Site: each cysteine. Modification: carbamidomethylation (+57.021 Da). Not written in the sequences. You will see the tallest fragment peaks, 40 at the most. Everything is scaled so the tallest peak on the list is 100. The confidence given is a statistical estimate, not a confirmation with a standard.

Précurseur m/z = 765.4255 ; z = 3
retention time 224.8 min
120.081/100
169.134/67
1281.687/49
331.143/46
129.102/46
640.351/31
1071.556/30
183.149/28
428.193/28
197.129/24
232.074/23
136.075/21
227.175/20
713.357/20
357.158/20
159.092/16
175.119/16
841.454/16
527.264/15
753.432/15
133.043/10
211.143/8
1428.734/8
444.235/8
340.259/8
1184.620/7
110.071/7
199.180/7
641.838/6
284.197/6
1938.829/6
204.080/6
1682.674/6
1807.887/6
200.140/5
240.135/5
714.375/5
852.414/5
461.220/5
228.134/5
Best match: PVCAVLLLFPITEKYEVFR
Confidence in the match: high
Next best: none found
Mods: only the fixed ones | Molecular formula: C110H172N24O27S | Error: +0.1 ppm | Backbone bonds with an ion: 13 of 18 | Protein match: Ubiquitin carboxyl-terminal hydrolase isozyme L3 (UCHL3, P15374) | Precursor neutral mass: 2293.255 Da
Explained peaks: 120.081 [immonium F], 169.134 [a2+], 1281.687 [y10+], 331.143 [VCA internal], 640.351 [b6+], 1071.556 [y8+], 183.149 [PI-CO internal], 428.193 [b4+], 197.129 [b2+], 232.074 [CA internal], 136.075 [immonium Y], 227.175 [LL internal], 713.357 [y5+], 357.158 [b3+], 175.119 [y1+], 841.454 [y6+], 527.264 [b5+], 753.432 [b7+], 133.043 [immonium C(cam)], 211.143 [PI internal], 1428.734 [y11+], 340.259 [LLL internal], 1184.620 [y9+], 199.180 [LL-CO internal], 284.197 [AVL internal], 204.080 [CA-CO internal]

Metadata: Sampled organism(s): Homo sapiens. The sample: strain: ZR-75-1; material: cultured breast cancer cells; health: breast carcinoma cell line; method: label-free LC-MS/MS, Q Exactive. Digestion enzyme: trypsin. Fragmentation | HCD.